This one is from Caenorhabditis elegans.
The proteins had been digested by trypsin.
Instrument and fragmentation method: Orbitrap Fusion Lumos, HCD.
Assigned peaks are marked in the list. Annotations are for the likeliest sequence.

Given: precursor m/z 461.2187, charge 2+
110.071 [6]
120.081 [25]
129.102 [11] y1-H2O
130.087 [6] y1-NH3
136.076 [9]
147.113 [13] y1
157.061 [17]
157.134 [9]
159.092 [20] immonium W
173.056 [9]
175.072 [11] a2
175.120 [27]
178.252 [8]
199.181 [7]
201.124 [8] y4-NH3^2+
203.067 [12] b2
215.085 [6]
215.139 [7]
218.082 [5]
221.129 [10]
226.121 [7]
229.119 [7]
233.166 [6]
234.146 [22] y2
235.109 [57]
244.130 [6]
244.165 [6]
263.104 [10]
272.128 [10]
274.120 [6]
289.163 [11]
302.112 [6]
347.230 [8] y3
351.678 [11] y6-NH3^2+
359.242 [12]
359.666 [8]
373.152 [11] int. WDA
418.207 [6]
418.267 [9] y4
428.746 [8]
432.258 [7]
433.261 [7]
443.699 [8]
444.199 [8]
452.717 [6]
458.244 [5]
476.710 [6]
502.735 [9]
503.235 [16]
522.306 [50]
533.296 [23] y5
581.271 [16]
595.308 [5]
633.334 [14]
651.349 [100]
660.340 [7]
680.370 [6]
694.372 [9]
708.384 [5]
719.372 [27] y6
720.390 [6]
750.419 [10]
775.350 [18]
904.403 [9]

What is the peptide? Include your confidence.
SDWDAISK
Confidence: 99%
Probably mixed in: DGVEYAIR, 2+, precursor 461.74. Ions: 173.056 -> b2, 175.120 -> y1, 359.242 -> y3, 522.306 -> y4, 651.349 -> y5, 750.419 -> y6